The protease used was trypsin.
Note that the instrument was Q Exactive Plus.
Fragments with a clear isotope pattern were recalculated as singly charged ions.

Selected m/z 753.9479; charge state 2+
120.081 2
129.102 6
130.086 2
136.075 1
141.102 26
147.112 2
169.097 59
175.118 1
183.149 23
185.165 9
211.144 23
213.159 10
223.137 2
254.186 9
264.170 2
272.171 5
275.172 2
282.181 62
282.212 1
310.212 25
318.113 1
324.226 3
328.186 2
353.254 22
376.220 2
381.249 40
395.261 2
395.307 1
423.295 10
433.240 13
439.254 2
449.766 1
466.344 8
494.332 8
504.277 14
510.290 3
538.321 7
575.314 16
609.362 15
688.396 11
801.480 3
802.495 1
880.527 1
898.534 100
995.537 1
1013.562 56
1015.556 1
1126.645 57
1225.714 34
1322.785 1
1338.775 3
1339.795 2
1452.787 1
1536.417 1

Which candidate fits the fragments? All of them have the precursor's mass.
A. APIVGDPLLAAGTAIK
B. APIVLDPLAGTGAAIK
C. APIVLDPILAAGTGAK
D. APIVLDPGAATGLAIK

Answer: C
b and y ions that find a matching peak: 7 for A, 14 for B, 18 for C and 13 for D.

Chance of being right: 99%
Fragment ions: 898.534 is y10+; 282.181 is b3+; 169.097 is b2+; 1126.645 is y12+; 1013.562 is y11+; 381.249 is b4+; 1225.714 is y13+; 141.102 is a2+; 310.212 is internal-PIV; 183.149 is internal-PI-CO; 211.144 is internal-PI; 353.254 is a4+; 575.314 is y7+; 609.362 is b6+; 504.277 is y6+; 433.240 is y5+; 688.396 is y8+; 213.159 is internal-IV; 423.295 is internal-PIVL; 185.165 is internal-IV-CO; 254.186 is a3+; 494.332 is b5+; 538.321 is internal-PIVLD; 129.102 is y1-H2O+; 324.226 is internal-PIL; 801.480 is y9+; 376.220 is y4+; 264.170 is b3-H2O+; 147.112 is y1+; 439.254 is internal-LDPI; 328.186 is internal-VLD; 130.086 is y1-NH3+; 275.172 is y3+; 880.527 is y10-H2O+; 449.766 is y10++